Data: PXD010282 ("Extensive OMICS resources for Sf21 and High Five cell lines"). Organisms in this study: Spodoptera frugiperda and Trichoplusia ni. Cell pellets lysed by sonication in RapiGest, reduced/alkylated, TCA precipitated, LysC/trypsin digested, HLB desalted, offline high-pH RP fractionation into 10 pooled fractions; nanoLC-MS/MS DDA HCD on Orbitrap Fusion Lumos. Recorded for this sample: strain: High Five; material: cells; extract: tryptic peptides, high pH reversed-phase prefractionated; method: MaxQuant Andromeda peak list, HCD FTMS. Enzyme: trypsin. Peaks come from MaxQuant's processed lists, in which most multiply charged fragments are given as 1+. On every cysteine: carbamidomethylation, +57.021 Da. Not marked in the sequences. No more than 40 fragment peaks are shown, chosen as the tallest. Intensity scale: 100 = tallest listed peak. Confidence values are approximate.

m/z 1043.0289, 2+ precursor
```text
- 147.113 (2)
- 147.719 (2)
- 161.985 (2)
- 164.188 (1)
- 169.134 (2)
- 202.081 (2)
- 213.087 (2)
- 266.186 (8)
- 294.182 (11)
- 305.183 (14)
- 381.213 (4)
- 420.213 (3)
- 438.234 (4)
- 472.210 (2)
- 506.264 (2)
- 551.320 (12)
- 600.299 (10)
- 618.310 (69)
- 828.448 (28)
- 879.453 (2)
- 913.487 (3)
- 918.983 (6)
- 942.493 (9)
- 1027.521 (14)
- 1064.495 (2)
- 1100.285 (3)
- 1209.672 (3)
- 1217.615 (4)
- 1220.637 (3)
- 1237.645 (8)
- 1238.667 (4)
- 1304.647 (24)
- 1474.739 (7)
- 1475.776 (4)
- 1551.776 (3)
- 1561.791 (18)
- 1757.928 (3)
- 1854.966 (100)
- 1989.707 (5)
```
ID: ETPPVSGISFQNPLPTDGTK
Match probability: 0.99
Elemental formula: C92H145N23O32 | Theoretical neutral mass: 2084.0426 Da | Mass error: +0.3 ppm | Backbone bonds with an ion: 12 of 19 | Source protein: Nuclear pore complex protein Nup153 (LOC113506133, A0A7E5WVF1) | Protein's organism: Trichoplusia ni | Order not fixed by the main ion series: E1-T2, P4-V5, G7-I8, F10-Q11, P13-L14, P15-T16, G18-T19
What each peak is: y18 1854.966 | y6 618.310 | y8 828.448 | y12 1304.647 | y15 1561.791 | y3 305.183 | internal PPVSGI 551.320 | internal PPV 294.182 | y6-H2O 600.299 | y9 942.493 | y14 1474.739 | y18-H2O 2+ 918.983 | internal PPVS 381.213 | internal PPVSG 438.234 | y11 1217.615 | y17 1757.928 | y4 420.213 | b5-H2O 506.264 | y17 2+ 879.453 | b2-H2O 213.087 | y1 147.113